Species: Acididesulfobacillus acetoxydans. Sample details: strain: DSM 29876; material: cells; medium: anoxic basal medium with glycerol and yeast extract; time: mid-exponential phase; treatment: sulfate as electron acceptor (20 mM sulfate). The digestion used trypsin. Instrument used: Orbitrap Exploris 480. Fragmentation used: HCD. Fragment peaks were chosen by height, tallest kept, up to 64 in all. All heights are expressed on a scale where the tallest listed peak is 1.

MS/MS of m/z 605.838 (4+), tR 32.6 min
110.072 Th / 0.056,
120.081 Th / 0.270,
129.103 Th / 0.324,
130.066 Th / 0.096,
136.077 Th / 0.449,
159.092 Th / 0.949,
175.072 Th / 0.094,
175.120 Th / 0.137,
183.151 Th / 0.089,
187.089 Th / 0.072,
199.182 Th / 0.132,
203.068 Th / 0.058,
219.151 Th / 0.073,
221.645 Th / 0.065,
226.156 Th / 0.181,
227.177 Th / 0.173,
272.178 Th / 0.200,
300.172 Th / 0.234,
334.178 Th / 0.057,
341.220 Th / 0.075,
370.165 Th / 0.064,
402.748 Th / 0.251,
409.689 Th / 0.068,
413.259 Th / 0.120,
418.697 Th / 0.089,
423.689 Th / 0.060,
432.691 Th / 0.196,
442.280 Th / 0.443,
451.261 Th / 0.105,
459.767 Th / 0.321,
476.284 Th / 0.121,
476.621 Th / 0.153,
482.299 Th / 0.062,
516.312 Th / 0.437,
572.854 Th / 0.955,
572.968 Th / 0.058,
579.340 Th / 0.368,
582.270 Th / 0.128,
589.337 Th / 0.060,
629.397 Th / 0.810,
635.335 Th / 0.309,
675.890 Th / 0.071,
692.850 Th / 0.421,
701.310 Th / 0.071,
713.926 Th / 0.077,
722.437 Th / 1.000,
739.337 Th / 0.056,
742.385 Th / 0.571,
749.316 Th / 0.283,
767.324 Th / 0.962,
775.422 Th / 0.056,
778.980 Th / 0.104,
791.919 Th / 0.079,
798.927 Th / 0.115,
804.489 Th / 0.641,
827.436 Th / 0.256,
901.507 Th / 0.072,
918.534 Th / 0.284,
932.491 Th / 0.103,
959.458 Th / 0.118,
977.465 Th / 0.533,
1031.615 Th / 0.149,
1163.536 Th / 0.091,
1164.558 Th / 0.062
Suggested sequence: DSGEKSYPIWLLLNPKHPAVR (99%)
Modifications: none
Monoisotopic mass: 2419.3012 Da
Explained intensity: 75%
Backbone bonds with an ion: 12 of 20
From protein: Uncharacterized protein (DEACI_0572, A0A8S0VVP9)
Position in protein: 12-32
Organism: Acididesulfobacillus acetoxydans
Observed mass: 2419.323 Da
Residues the ladder does not order: D1-S2, G3-Y7, P15-K16, P18-V20
Fragment ions: 722.437: y12^2+ | 767.324: b7 | 572.854: y10^2+ | 159.092: Imm-W | 629.397: y11^2+ | 804.489: y7 | 977.465: b9 | 136.077: Imm-Y | 442.280: y4 | 516.312: y9^2+ | 579.340: y5 | 459.767: y8^2+ | 918.534: y8 | 749.316: b7-H2O | 402.748: y7^2+ | 300.172: internal-IW | 272.178: internal-IW-CO | 432.691: b8^2+ | 226.156: internal-PK | 227.177: internal-LL | 1031.615: y9 | 175.120: y1 | 199.182: internal-LL-CO | 582.270: b10^2+ | 413.259: internal-IWL | 959.458: b9-H2O | 451.261: y8-NH3^2+ | 778.980: y13^2+ | 175.072: a2 | 1163.536: b10 | 713.926: y12-NH3^2+ | 341.220: internal-LLN | 901.507: y8-NH3 | 221.645: y4^2+ | 423.689: b8-H2O^2+ | 203.068: b2 | 110.072: Imm-H